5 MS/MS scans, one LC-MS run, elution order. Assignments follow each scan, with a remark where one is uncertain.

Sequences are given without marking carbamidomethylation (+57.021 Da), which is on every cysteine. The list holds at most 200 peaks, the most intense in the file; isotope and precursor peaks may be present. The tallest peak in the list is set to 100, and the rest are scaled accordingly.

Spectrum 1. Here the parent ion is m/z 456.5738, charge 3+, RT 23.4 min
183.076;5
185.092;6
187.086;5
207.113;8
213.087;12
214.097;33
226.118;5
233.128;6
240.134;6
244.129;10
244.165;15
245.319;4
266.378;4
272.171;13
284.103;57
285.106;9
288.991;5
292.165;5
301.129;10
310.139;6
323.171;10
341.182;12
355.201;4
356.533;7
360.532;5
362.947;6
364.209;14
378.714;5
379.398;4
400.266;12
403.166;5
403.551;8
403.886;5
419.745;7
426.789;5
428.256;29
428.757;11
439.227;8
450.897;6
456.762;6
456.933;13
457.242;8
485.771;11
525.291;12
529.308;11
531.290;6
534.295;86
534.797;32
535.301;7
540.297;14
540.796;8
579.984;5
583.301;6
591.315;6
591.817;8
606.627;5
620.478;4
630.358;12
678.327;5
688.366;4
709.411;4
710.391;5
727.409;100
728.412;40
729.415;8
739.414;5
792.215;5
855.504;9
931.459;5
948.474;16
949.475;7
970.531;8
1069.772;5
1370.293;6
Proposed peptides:
1) WNPDKPTEKPR (secure)
PTMs: none; Error: +0.2 ppm; Bond coverage: 9 of 10; Organism: Chaetomium thermophilum; Residues the ladder does not order: P10-R11
Ions assigned:
| m/z | ion |
|---|---|
| 727.41 | y6+ |
| 534.30 | y9++ |
| 284.10 | b2-NH3+ |
| 728.41 | y6+ isotope |
| 534.80 | y9++ isotope |
| 428.26 | y7++ |
| 364.21 | y6++ |
| 272.17 | y2+ |
| 400.27 | y3+ |
| 341.18 | PDK internal |
| 213.09 | PD internal |
| 525.29 | y9-H2O++ |
| 630.36 | y5+ |
| 428.76 | y7++ isotope |
| 485.77 | y8++ |
| 529.31 | y4+ |
| 244.13 | DK internal |
| 301.13 | b2+ |
| 855.50 | y7+ |
| 285.11 | b2-NH3+ isotope |
| 591.82 | y10++ isotope |
| 970.53 | y8+ |
| 729.42 | y6+ 2nd isotope |
| 419.75 | y7-NH3++ |
| 356.53 | y9+++ |
| 535.30 | y9++ 2nd isotope |
| 185.09 | PD-CO internal |
| 591.32 | y10++ |
| 450.90 | p-NH3+++ |
| 355.20 | y6-H2O++ |

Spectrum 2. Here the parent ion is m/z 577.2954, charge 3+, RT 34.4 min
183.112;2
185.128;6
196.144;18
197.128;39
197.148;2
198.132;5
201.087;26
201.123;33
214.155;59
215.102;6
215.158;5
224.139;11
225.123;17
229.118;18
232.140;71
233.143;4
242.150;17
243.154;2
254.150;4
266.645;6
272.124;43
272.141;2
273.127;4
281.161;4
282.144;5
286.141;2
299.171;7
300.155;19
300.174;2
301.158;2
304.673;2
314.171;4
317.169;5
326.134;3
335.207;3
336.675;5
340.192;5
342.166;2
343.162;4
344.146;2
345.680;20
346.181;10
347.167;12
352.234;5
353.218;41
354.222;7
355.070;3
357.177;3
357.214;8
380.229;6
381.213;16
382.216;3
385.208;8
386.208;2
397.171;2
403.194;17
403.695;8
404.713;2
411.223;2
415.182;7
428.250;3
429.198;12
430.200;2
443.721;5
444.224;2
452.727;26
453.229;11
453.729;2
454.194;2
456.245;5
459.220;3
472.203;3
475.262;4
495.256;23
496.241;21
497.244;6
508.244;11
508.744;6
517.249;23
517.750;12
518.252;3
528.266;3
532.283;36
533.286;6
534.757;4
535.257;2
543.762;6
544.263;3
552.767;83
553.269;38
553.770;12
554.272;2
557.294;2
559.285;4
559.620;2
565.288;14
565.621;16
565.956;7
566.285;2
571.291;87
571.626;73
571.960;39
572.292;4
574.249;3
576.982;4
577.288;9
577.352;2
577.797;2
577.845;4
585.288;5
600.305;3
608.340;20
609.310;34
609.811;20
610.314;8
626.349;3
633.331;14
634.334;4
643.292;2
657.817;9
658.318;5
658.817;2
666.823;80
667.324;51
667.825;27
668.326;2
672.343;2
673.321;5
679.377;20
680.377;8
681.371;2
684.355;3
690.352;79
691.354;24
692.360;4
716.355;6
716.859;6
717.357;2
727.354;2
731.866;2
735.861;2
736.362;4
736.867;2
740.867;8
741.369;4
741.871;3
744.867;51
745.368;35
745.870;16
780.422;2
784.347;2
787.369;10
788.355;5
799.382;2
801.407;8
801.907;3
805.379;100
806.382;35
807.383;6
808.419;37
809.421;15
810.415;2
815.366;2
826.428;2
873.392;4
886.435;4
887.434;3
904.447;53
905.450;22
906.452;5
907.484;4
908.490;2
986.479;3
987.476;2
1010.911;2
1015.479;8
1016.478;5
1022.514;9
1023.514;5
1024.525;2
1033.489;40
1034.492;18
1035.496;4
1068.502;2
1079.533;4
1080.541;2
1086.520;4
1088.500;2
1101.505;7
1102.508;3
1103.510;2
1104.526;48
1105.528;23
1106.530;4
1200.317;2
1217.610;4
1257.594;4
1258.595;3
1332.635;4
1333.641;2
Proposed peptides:
1) QLGVDIAEVDGTGKDGR (secure)
PTMs: none; Error: +0.1 ppm; Bond coverage: 15 of 16; Organism: Chaetomium thermophilum; Residues the ladder does not order: G16-R17
Ions assigned:
| m/z | ion |
|---|---|
| 805.38 | y8+ |
| 571.29 | p-H2O+++ |
| 552.77 | y11++ |
| 666.82 | y13++ |
| 690.35 | y7+ |
| 571.63 | p-H2O+++ isotope |
| 232.14 | y2+ |
| 214.16 | a2+ |
| 904.45 | y9+ |
| 667.32 | y13++ isotope |
| 744.87 | y15++ |
| 1104.53 | y11+ |
| 272.12 | GVD internal |
| 1033.49 | y10+ |
| 571.96 | p-H2O+++ 2nd isotope |
| 553.27 | y11++ isotope |
| 808.42 | b8-H2O+ |
| 532.28 | y5+ |
| 745.37 | y15++ isotope |
| 806.38 | y8+ isotope |
| 609.31 | y12++ |
| 201.12 | DI-CO internal |
| 667.83 | y13++ 2nd isotope |
| 452.73 | y9++ |
| 201.09 | AE internal |
| 691.35 | y7+ isotope |
| 517.25 | y10++ |
| 495.26 | b5-H2O+ |
| 1105.53 | y11+ isotope |
| 905.45 | y9+ isotope |
| 496.24 | b5-NH3+ |
| 345.68 | y7++ |
| 609.81 | y12++ isotope |
| 608.34 | b6-H2O+ |
| 679.38 | b7-H2O+ |
| 300.16 | DIA internal |
| 1034.49 | y10+ isotope |
| 229.12 | DI internal |
| 403.19 | y8++ |
| 242.15 | b2+ |
| 225.12 | b2-NH3+ |
| 745.87 | y15++ 2nd isotope |
| 381.21 | b4-NH3+ |
| 809.42 | b8-H2O+ isotope |
| 633.33 | y6+ |
| 429.20 | DIAE internal |
| 347.17 | y3+ |
| 517.75 | y10++ isotope |
| 553.77 | y11++ 2nd isotope |
| 224.14 | b2-H2O+ |
| 453.23 | y9++ isotope |
| 508.24 | y10-H2O++ |
| 787.37 | y8-H2O+ |
| 346.18 | y7++ isotope |
| 657.82 | y13-H2O++ |
| 1022.51 | b10-H2O+ |
| 610.31 | y12++ 2nd isotope |
| 1015.48 | y10-H2O+ |
| 385.21 | LGVD internal |
| 680.38 | b7-H2O+ isotope |
| 403.70 | y8++ isotope |
| 740.87 | b15-H2O++ |
| 801.41 | y16++ |
| 299.17 | b3+ |
| 415.18 | AEVD internal |
| 807.38 | y8+ 2nd isotope |
| 716.86 | y14++ isotope |
| 380.23 | b4-H2O+ |
| 533.29 | y5+ isotope |
| 185.13 | IA internal |
| 497.24 | b5-NH3+ isotope |
| 266.65 | y5++ |
| 543.76 | y11-H2O++ |
| 508.74 | y10-H2O++ isotope |
| 716.36 | y14++ |
| 215.10 | VD internal |
| 215.16 | a2+ isotope |
| 906.45 | y9+ 2nd isotope |
| 1023.51 | b10-H2O+ isotope |
| 443.72 | y9-H2O++ |
| 317.17 | y6++ |
| 788.36 | y8-NH3+ |
| 336.68 | y7-H2O++ |
| 673.32 | y7-NH3+ |
| 1016.48 | y10-H2O+ isotope |
| 282.14 | b3-NH3+ |
| 658.32 | y13-H2O++ isotope |
| 233.14 | y2+ isotope |
| 314.17 | IAE internal |
| 692.36 | y7+ 2nd isotope |
| 1035.50 | y10+ 2nd isotope |
| 1332.64 | y13+ |
| 1217.61 | y12+ |
| 1106.53 | y11+ 2nd isotope |
| 572.29 | p-H2O+++ 3rd isotope |
| 634.33 | y6+ isotope |
| 741.37 | b15-H2O++ isotope |
| 1086.52 | y11-H2O+ |
| 907.48 | b9-H2O+ |
| 475.26 | y4+ |
| 273.13 | GVD internal isotope |
| 886.44 | y9-H2O+ |
| 281.16 | b3-H2O+ |
| 1079.53 | b11-H2O+ |
| 600.31 | y12-H2O++ |
| 801.91 | y16++ isotope |
| 741.87 | b15-H2O++ 2nd isotope |
| 887.43 | y9-H2O+ isotope |
| 382.22 | b4-NH3+ isotope |
| 518.25 | y10++ 2nd isotope |
| 326.13 | EVD-H2O internal |
| 626.35 | b6+ |
| 544.26 | y11-H2O++ isotope |
| 430.20 | DIAE internal isotope |
| 826.43 | b8+ |
| 672.34 | y7-H2O+ |
| 453.73 | y9++ 2nd isotope |
| 1080.54 | b11-H2O+ isotope |
| 735.86 | y15-H2O++ |
| 300.17 | b3+ isotope |
| 668.33 | y13++ 3rd isotope |
| 243.15 | b2+ isotope |
| 717.36 | y14++ 2nd isotope |
| 908.49 | b9-H2O+ isotope |
| 344.15 | EVD internal |
| 444.22 | y9-H2O++ isotope |
| 658.82 | y13-H2O++ 2nd isotope |
| 554.27 | y11++ 3rd isotope |
| 301.16 | DIA internal isotope |
| 386.21 | LGVD internal isotope |
| 1333.64 | y13+ isotope |
| 1024.53 | b10-H2O+ 2nd isotope |

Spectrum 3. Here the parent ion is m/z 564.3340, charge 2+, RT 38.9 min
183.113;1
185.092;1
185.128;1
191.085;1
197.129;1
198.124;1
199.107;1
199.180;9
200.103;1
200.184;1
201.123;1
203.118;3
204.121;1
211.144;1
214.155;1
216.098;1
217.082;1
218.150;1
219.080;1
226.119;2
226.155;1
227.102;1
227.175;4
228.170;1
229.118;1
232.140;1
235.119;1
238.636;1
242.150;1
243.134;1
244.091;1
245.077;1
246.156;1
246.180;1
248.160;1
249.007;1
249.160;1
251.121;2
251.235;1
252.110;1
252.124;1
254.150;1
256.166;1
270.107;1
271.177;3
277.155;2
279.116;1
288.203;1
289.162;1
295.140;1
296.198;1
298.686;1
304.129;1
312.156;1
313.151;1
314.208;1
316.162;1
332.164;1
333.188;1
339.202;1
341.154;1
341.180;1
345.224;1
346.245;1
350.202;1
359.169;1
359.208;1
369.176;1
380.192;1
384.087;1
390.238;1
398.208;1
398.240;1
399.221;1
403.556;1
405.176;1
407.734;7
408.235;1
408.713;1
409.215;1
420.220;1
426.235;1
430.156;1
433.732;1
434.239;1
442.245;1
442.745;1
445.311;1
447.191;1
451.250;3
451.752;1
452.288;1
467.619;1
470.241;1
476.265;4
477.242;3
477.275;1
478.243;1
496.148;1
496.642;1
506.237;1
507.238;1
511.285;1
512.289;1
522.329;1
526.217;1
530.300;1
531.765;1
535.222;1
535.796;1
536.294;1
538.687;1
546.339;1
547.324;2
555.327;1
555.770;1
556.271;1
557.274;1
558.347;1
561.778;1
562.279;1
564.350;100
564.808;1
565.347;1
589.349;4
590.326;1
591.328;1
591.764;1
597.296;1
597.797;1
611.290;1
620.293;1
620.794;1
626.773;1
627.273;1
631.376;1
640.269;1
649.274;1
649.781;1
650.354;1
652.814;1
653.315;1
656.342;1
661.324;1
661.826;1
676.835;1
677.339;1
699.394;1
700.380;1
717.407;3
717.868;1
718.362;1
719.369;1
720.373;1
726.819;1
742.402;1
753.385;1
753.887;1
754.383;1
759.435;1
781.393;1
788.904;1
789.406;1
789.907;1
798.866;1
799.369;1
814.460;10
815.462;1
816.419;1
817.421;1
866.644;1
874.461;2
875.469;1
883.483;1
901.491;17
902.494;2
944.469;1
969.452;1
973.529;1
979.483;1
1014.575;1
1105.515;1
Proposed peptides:
1) LISPQIMVAR (secure)
PTMs: none; Error: +0.2 ppm; Bond coverage: 8 of 9; Organism: Chaetomium thermophilum; Residues the ladder does not order: A9-R10
Ions assigned:
| m/z | ion |
|---|---|
| 901.49 | y8+ |
| 814.46 | y7+ |
| 199.18 | a2+ |
| 407.73 | y7++ |
| 227.18 | b2+ |
| 589.35 | y5+ |
| 476.27 | y4+ |
| 451.25 | y8++ |
| 717.41 | y6+ |
| 902.49 | y8+ isotope |
| 226.12 | PQ internal |
| 815.46 | y7+ isotope |
| 314.21 | b3+ |
| 399.22 | y7-NH3++ |
| 442.25 | y8-H2O++ |
| 1014.58 | y9+ |
| 700.38 | y6-NH3+ |
| 408.24 | y7++ isotope |
| 201.12 | IS internal |
| 345.22 | y3+ |
| 185.09 | SP internal |
| 246.16 | y2+ |
| 426.24 | ISPQ internal |
| 313.15 | SPQ internal |
| 339.20 | PQI internal |
| 242.15 | QI internal |
| 883.48 | y8-H2O+ |
| 295.14 | SPQ-H2O internal |
| 198.12 | PQ-CO internal |
| 200.18 | a2+ isotope |
| 451.75 | y8++ isotope |
| 214.16 | QI-CO internal |
| 296.20 | b3-H2O+ |
| 183.11 | IS-H2O internal |
| 555.33 | p-H2O++ |
| 442.75 | y8-H2O++ isotope |
| 470.24 | PQIM internal |
| 359.21 | y6++ |

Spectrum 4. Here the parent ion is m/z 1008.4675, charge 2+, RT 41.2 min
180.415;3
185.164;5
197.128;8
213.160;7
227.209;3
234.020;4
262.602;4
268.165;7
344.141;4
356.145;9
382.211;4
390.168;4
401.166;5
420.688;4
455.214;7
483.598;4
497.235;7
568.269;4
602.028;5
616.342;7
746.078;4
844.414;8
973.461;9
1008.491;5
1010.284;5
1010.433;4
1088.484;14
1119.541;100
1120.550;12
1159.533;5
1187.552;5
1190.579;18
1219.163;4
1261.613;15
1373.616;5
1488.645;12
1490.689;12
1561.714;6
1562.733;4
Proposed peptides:
1) (ac)-SEPVANDAAPGSFDLEQAR (probable)
PTMs: acetylation on the N-terminus; Error: -1.4 ppm; Bond coverage: 7 of 18; Organism: Chaetomium thermophilum; Residues the ladder does not order: S1-P3, N6-D7, P10-D14, L15-R19
Ions assigned:
| m/z | ion |
|---|---|
| 1119.54 | y10+ |
| 1190.58 | y11+ |
| 1261.61 | y12+ |
| 1120.55 | y10+ isotope |
| 1490.69 | y14+ |
| 356.15 | b3+ |
| 197.13 | PV internal |
| 616.34 | y5+ |
| 455.21 | b4+ |
| 268.17 | PVA internal |
| 497.24 | PVAND internal |
| 1561.71 | y15+ |
| 568.27 | PVANDA internal |
| 382.21 | PVAN internal |
Further peaks fit a co-eluting peptide: VLEWDGEVDEGPELEGSR [z=2] - b2+ 213.16, y8+ 844.41, y9+ 973.46, y10+ 1088.48, y11+ 1187.55, y13+ 1373.62, y14+ 1488.65

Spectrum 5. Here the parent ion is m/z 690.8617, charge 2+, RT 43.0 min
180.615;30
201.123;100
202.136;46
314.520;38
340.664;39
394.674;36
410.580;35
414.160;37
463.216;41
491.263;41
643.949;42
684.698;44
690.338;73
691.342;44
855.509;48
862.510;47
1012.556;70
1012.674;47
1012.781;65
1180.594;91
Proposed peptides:
1) TVFDQSLVWASK (favoured)
Ions assigned:
| m/z | ion |
|---|---|
| 201.12 | b2+ |
| 1180.59 | y10+ |
| 463.22 | b4+ |
| 491.26 | y4+ |

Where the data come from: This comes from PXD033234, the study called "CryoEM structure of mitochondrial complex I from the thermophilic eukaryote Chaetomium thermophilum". The biological material was derived from Thermochaetoides thermophila. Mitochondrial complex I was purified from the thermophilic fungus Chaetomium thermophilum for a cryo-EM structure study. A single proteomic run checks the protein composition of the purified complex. Recorded for this sample: material: purified mitochondrial complex I. Proteins were digested with trypsin. Recorded with HCD fragmentation (instrument: Orbitrap Fusion Lumos).